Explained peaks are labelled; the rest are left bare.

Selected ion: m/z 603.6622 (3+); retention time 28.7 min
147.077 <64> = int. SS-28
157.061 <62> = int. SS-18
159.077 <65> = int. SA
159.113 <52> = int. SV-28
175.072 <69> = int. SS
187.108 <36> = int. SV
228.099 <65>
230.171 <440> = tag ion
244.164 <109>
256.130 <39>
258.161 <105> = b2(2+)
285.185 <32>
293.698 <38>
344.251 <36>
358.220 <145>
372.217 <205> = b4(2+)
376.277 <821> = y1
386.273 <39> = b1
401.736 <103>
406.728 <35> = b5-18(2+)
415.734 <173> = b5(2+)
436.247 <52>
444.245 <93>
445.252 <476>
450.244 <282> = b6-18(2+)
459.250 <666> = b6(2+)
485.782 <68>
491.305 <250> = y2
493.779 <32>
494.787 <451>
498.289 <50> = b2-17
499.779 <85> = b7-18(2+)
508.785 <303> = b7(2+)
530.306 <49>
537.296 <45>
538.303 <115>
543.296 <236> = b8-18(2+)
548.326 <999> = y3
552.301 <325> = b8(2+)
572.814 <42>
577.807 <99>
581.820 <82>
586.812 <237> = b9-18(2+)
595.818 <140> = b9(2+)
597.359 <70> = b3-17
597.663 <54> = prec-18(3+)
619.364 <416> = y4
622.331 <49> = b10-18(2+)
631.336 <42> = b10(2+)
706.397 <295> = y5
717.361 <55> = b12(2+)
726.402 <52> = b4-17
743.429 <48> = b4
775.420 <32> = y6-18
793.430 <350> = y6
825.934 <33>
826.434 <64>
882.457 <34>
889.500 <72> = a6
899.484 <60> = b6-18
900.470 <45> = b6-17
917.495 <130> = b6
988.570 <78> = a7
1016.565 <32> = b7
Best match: (tmt)-REVESSVSSAGDK(tmt)
How sure: 0.99
Alternatives: nothing close
Elemental formula: C69[13C]8H131N19[15N]2O28
Cleavages seen: 11 of 12
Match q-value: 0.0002
Protein's organism: Drosophila melanogaster
Residues the ladder does not order: V3-E4

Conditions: This one is from Drosophila melanogaster. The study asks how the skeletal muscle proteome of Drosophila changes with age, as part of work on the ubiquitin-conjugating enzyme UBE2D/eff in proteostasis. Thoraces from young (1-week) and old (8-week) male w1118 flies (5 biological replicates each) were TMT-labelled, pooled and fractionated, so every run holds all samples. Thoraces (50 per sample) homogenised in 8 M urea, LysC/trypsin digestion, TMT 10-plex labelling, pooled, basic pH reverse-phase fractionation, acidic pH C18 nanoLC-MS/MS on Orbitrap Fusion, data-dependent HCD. Recorded for this sample: run type: fraction series; strain: w1118; material: thorax (skeletal muscle), male; mixed conditions: age 1 week and 8 weeks; fraction: 1. The sample was digested using trypsin. Spectra were recorded on Orbitrap Fusion using HCD fragmentation.